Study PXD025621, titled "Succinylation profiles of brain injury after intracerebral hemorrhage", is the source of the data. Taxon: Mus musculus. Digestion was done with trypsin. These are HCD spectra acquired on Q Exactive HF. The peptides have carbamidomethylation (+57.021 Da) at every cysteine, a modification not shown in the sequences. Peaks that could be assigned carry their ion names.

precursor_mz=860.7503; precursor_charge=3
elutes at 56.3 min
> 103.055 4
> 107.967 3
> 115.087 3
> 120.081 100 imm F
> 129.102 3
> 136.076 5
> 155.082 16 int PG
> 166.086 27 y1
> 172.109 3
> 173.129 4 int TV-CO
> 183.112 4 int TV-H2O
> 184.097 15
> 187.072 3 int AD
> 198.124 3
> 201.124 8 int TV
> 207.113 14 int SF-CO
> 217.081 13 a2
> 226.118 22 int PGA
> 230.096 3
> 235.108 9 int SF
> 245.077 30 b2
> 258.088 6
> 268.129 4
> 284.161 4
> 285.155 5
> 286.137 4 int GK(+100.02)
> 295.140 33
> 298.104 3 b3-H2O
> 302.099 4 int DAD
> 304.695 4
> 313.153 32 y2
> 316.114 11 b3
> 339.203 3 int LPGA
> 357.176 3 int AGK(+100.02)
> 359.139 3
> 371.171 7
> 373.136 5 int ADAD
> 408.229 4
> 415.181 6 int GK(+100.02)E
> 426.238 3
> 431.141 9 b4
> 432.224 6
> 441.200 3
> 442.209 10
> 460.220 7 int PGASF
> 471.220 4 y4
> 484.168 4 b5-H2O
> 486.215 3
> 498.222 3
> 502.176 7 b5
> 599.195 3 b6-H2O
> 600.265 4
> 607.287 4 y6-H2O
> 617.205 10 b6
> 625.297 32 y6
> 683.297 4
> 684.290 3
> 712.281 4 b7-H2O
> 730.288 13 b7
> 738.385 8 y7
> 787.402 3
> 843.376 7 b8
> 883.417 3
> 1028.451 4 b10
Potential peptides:
- DEADADLINAGK(+100.02)ETVTVLPGASFF: 90%
Modifications: succinylation on K12 | Chemical formula: C114H174N26O42 | Error: +0.5 ppm | Share of listed intensity explained: 74% | Species: Mus musculus